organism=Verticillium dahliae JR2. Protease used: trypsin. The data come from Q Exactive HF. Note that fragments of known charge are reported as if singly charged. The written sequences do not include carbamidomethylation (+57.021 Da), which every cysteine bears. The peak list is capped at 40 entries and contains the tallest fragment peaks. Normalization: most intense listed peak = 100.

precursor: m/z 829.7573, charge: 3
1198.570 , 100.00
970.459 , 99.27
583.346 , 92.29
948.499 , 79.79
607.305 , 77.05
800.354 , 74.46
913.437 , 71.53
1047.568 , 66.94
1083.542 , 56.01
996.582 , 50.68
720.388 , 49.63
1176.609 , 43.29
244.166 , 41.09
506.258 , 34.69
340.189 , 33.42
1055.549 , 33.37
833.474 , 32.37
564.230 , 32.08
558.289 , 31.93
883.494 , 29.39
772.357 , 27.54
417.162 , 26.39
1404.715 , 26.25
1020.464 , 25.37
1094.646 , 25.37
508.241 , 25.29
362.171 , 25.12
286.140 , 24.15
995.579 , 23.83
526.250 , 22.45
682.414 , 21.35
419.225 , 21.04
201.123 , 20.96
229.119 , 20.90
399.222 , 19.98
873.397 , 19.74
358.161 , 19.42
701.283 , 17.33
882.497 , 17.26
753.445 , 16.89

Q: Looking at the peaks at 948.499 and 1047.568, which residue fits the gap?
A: A residue mass of 99.068, that of valine (V), matches the observed gap of 99.069.

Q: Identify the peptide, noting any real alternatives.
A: EGREDNVLGIDLEVDLITSTGNK (confidence 99%)

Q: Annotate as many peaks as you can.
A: 201.123 internal ID-CO; 229.119 internal ID; 286.140 internal GID; 358.161 internal DLE; 399.222 internal LGID; 419.225 y4+; 506.258 y5+; 607.305 y6+; 701.283 b6+; 720.388 y7+; 772.357 a7+; 800.354 b7+; 833.474 y8+; 913.437 b8+; 948.499 y9+; 970.459 b9+; 1047.568 y10+; 1055.549 a10+; 1083.542 b10+; 1176.609 y11+; 1198.570 b11+; 1404.715 y13+

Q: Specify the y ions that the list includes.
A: y4, y5, y6, y7, y8, y9, y10, y11 and y13.

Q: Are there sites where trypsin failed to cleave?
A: After R3; 1 in total.

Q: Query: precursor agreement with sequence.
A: We calculate m/z 829.7573, so the error is 0.0 ppm.